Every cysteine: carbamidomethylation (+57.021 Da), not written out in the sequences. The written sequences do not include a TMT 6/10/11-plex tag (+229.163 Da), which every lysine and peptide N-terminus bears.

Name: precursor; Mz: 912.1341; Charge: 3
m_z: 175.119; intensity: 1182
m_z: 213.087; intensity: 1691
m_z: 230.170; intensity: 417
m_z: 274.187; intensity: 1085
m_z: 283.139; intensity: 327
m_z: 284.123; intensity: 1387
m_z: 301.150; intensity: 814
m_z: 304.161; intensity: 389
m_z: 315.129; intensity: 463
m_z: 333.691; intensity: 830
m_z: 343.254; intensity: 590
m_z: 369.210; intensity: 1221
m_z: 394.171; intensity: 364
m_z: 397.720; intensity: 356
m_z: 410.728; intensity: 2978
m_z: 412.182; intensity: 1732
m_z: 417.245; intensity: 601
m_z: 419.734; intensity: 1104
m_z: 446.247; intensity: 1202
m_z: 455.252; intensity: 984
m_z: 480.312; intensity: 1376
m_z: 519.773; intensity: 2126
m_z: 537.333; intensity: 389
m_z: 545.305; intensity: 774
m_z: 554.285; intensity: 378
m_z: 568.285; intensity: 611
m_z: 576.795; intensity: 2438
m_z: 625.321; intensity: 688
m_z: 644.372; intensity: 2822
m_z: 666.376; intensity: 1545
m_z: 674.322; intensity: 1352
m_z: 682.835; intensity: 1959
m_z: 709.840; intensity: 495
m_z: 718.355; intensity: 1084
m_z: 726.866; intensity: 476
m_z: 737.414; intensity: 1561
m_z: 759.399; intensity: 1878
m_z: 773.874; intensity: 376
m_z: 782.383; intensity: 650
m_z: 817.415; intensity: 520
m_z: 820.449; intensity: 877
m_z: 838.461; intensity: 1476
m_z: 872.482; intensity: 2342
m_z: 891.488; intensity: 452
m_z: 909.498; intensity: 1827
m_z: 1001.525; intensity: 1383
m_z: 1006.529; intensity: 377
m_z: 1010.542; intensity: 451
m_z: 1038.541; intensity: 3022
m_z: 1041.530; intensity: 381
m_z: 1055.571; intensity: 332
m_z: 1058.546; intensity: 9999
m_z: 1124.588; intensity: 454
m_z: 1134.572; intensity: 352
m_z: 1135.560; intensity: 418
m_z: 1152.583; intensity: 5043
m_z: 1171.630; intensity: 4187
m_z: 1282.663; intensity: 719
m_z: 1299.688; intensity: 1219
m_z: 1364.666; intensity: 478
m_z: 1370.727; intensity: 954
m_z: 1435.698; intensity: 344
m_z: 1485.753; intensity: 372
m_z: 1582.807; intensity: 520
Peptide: LHGEATAENPDAQLGELDVQLER [99%]
Modifications: only the fixed ones | Elemental formula: C113[13C]4H189N32[15N]O42 | Protein: tRNA ligase (CTHT_0034810, G0S6G2) | Position in protein: 724-746 | Precursor neutral mass: 2733.380 Da
Assigned peaks:
m_z: 175.119; intensity: 1182; ann: y1
m_z: 213.087; intensity: 1691; ann: PD internal
m_z: 230.170; intensity: 417; ann: cleaved tag
m_z: 274.187; intensity: 1085; ann: ?
m_z: 283.139; intensity: 327; ann: ?
m_z: 284.123; intensity: 1387; ann: PDA internal
m_z: 301.150; intensity: 814; ann: ?
m_z: 304.161; intensity: 389; ann: y2
m_z: 315.129; intensity: 463; ann: AEN internal
m_z: 333.691; intensity: 830; ann: b4^2
m_z: 343.254; intensity: 590; ann: b1
m_z: 369.210; intensity: 1221; ann: b5^2
m_z: 394.171; intensity: 364; ann: ?
m_z: 397.720; intensity: 356; ann: ?
m_z: 410.728; intensity: 2978; ann: b6-H2O^2
m_z: 412.182; intensity: 1732; ann: AENP internal
m_z: 417.245; intensity: 601; ann: y3
m_z: 419.734; intensity: 1104; ann: b6^2
m_z: 446.247; intensity: 1202; ann: b7-H2O^2
m_z: 455.252; intensity: 984; ann: b7^2
m_z: 480.312; intensity: 1376; ann: b2
m_z: 519.773; intensity: 2126; ann: b8^2
m_z: 537.333; intensity: 389; ann: b3
m_z: 545.305; intensity: 774; ann: y4
m_z: 554.285; intensity: 378; ann: ?
m_z: 568.285; intensity: 611; ann: b9-NH3^2
m_z: 576.795; intensity: 2438; ann: b9^2
m_z: 625.321; intensity: 688; ann: b10^2
m_z: 644.372; intensity: 2822; ann: y5
m_z: 666.376; intensity: 1545; ann: b4
m_z: 674.322; intensity: 1352; ann: b11-NH3^2
m_z: 682.835; intensity: 1959; ann: b11^2
m_z: 709.840; intensity: 495; ann: b12-NH3^2
m_z: 718.355; intensity: 1084; ann: b12^2
m_z: 726.866; intensity: 476; ann: ?
m_z: 737.414; intensity: 1561; ann: b5
m_z: 759.399; intensity: 1878; ann: y6
m_z: 773.874; intensity: 376; ann: b13-NH3^2
m_z: 782.383; intensity: 650; ann: b13^2
m_z: 817.415; intensity: 520; ann: ?
m_z: 820.449; intensity: 877; ann: b6-H2O
m_z: 838.461; intensity: 1476; ann: b6
m_z: 872.482; intensity: 2342; ann: y7
m_z: 891.488; intensity: 452; ann: b7-H2O
m_z: 909.498; intensity: 1827; ann: b7
m_z: 1001.525; intensity: 1383; ann: y8
m_z: 1006.529; intensity: 377; ann: ?
m_z: 1010.542; intensity: 451; ann: a8
m_z: 1038.541; intensity: 3022; ann: b8
m_z: 1041.530; intensity: 381; ann: ?
m_z: 1055.571; intensity: 332; ann: ?
m_z: 1058.546; intensity: 9999; ann: y9
m_z: 1124.588; intensity: 454; ann: a9
m_z: 1134.572; intensity: 352; ann: b9-H2O
m_z: 1135.560; intensity: 418; ann: b9-NH3
m_z: 1152.583; intensity: 5043; ann: b9
m_z: 1171.630; intensity: 4187; ann: y10
m_z: 1282.663; intensity: 719; ann: y11-NH3
m_z: 1299.688; intensity: 1219; ann: y11
m_z: 1364.666; intensity: 478; ann: b11
m_z: 1370.727; intensity: 954; ann: y12
m_z: 1435.698; intensity: 344; ann: b12
m_z: 1485.753; intensity: 372; ann: y13
m_z: 1582.807; intensity: 520; ann: y14

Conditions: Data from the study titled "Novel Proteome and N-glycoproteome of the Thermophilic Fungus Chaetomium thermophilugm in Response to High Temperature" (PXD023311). The analysed material came from Thermochaetoides thermophila. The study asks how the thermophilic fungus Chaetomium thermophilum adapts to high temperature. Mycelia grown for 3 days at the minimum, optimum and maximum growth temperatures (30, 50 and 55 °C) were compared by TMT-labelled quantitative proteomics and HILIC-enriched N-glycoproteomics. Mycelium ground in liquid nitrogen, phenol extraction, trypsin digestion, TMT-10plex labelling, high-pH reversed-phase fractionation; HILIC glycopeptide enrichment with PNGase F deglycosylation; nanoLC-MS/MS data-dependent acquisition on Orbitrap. Proteolysis was carried out with trypsin. The instrument was Q Exactive Plus, and the fragmentation method was HCD.